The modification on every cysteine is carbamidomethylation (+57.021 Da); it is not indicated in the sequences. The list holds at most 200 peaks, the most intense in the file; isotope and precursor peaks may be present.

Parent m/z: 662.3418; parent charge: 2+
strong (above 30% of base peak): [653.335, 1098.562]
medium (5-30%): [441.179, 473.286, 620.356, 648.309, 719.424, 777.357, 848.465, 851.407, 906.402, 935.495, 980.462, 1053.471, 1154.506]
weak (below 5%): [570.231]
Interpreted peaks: {"473.286": "y4", "620.356": "y5 +F", "719.424": "y6 +V", "848.465": "y7 +E", "935.495": "y8 +S", "1098.562": "y9 +Y", "851.407": "b7", "653.335": "p-H2O^2"}
Peptide call: QPYSEVFGIQR
Estimated probability: 0.50
Also possible: QPYSEVFGLQR - 0.50
Leucine and isoleucine cannot be told apart here.
Measured neutral mass: 1322.669 Da

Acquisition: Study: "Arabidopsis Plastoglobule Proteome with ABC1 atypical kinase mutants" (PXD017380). The origin of the sample is Arabidopsis thaliana. Experimental condition: strain: Col-0; time: 2.5 weeks growth; medium: soil, 16 hour photoperiod. Protease for the digest: trypsin. The mass spectrometer used for acquisition was Q Exactive.